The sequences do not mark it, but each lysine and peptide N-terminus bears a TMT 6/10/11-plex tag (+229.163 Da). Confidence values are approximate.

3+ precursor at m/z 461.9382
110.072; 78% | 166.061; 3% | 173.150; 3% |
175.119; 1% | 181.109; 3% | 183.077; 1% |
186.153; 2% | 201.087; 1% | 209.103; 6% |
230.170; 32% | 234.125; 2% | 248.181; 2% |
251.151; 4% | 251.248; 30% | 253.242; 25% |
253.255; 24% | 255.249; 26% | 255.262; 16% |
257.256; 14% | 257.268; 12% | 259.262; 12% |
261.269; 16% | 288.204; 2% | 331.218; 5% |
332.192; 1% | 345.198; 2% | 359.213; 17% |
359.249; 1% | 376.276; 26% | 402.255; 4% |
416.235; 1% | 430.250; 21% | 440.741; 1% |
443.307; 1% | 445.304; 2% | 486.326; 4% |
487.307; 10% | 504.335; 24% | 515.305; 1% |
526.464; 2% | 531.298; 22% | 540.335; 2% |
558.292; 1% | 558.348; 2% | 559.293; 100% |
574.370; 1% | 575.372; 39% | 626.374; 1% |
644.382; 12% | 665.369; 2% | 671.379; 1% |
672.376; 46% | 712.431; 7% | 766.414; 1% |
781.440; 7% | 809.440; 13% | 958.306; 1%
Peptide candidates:
- EAELHAQK, probability 99%
Chemical formula: C55[13C]8H104N14[15N]2O18
Calculated mass: 1382.7924 Da
Intensity explained: 70%
Bonds covered: 7 of 7
Protein match: Heat shock 70 kDa protein, mitochondrial (KIW84_015644, A0A9D5H182)
Explained peaks: 110.072: imm. H; 181.109: int HA-CO; 183.077: int AE-H2O; 201.087: int AE; 209.103: int HA; 230.170: cleaved tag; 251.151: int LH; 331.218: a1; 359.213: b1; 359.249: y1-NH3; 376.276: y1; 402.255: a2; 430.250: b2; 440.741: b6 2+; 486.326: y2-H2O; 487.307: y2-NH3; 504.335: y2; 531.298: a3; 558.348: y3-NH3; 559.293: b3; 575.372: y3; 644.382: a4; 672.376: b4; 712.431: y4; 781.440: a5; 809.440: b5

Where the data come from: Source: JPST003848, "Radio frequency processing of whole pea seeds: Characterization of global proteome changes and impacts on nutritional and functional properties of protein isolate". The sample material stems from Lathyrus oleraceus subsp. oleraceus. The sample: material: seed protein isolate. Digestion of the proteins employed trypsin. Instrument = Q Exactive.